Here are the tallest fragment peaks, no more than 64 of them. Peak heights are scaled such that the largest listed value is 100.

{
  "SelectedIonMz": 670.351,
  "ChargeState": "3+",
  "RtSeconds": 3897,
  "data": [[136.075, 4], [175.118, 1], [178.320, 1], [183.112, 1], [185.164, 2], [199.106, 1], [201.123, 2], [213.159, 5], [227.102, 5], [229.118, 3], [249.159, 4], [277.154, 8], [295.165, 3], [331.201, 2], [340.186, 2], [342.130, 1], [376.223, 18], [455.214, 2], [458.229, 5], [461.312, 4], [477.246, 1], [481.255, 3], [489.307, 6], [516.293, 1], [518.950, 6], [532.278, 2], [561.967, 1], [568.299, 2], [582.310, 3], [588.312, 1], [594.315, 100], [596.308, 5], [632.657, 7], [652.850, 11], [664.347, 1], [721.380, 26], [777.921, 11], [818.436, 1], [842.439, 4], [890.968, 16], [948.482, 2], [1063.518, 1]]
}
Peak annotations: y1 175.12, y4 516.29, y8(2+) 532.28, y9(2+) 596.31, y10(2+) 652.85, y11(2+) 721.38, y12(2+) 777.92, y13(2+) 842.44, y13(3+) 561.97, y14(2+) 890.97, y14(3+) 594.32, y15(2+) 948.48, y15(3+) 632.66, b2 229.12, b4 455.21, b5 568.30, b7 818.44, a2 201.12, precursor-H2O(3+) 664.35, internal-PEI 340.19, internal-DPE 342.13, internal-PEIH 477.25, Imm-Y 136.08
Putative peptide: LDPEIHLQPMYRPPFR
ID confidence: very high, 99%
Mods: none
Molecular formula: C93H141N25O23S
Matched intensity: 72%
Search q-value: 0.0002
Observed mass: 2008.031 Da

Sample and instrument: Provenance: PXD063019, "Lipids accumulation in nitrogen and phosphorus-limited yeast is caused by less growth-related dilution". Organisms in this study: Yarrowia lipolytica and Rhodotorula toruloides. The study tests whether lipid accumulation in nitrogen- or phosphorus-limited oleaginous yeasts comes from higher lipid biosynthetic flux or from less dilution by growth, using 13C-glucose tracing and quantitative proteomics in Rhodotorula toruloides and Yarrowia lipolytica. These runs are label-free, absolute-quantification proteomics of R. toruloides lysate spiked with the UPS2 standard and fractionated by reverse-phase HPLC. The sample: strain: IFO0880; material: cells; method: label-free data-dependent acquisition, Orbitrap Fusion Lumos. Protease: trypsin. Fragmented using HCD.